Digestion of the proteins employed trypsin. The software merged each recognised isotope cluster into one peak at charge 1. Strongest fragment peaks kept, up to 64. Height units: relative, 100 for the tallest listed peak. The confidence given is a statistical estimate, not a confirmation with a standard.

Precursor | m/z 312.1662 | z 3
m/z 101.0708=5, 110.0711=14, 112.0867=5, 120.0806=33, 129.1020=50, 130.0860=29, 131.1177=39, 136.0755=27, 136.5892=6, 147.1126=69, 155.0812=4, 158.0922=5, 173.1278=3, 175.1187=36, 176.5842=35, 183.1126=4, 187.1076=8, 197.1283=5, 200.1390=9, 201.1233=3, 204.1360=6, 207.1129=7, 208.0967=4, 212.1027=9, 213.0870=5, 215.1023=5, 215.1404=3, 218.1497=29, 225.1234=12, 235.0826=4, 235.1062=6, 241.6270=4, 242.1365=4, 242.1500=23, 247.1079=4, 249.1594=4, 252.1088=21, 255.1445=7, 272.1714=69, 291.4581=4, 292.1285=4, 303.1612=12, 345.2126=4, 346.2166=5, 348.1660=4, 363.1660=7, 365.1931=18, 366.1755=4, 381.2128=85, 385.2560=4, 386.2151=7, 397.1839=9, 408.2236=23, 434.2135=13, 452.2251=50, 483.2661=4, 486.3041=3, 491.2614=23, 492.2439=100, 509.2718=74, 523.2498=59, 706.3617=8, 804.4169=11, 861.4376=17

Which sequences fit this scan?
NHLSPNPR [99%]

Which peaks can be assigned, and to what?
110.0711 imm H; 112.0867 imm R-NH3; 136.5892 y2^2; 158.0922 y1-NH3; 175.1187 y1; 235.0826 b2-NH3; 242.1365 y4^2; 252.1088 b2; 255.1445 y2-NH3; 272.1714 y2; 348.1660 b3-NH3; 365.1931 b3; 386.2151 y3; 434.2135 b4-H2O; 452.2251 b4; 483.2661 y4

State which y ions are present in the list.
y1, y2, y3 and y4.

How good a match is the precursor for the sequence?
The calculated m/z equals 312.1666; accordingly, the error equals -1.4 ppm.

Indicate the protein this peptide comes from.
Proteasome subunit beta (LOC104217034, A0A1U7VGL6, Nicotiana sylvestris), residues 228 to 235; number of other genes with the same peptide: 1.

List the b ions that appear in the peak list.
b2, b3 and b4.